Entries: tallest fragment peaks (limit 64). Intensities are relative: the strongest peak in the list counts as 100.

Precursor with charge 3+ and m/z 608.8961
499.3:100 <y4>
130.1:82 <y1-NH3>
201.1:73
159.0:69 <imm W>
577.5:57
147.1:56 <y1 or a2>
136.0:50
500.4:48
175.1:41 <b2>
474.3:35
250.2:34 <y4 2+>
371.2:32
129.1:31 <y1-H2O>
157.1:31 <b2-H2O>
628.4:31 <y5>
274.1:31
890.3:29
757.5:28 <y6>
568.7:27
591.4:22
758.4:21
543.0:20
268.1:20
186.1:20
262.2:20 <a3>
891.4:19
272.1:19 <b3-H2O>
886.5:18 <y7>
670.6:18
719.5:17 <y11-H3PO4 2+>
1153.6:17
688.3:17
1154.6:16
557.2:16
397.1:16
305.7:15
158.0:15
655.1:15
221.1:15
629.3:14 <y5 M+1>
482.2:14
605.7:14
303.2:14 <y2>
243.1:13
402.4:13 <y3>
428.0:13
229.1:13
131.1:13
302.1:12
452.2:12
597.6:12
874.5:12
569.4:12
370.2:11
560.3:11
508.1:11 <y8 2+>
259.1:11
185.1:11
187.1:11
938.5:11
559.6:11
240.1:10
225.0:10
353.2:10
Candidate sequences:
#1 SSDWS(+79.97)S(+79.97)EEEEPVRK: uncertain, 60%
#2 SS(+79.97)DWSS(+79.97)EEEEPVRK: outside chance, 20%
#3 S(+79.97)SDWSS(+79.97)EEEEPVRK: outside chance, 15%
The peaks do not settle the modification site.
Protein: Atlastin-1 (Atl1, Q8BH66) | Measured neutral mass: 1823.666 Da

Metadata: Sample source (organism): Mus musculus. The experiment used Orbitrap Fusion Lumos as its mass spectrometer. Expect fragment mass errors of up to 0.5 m/z.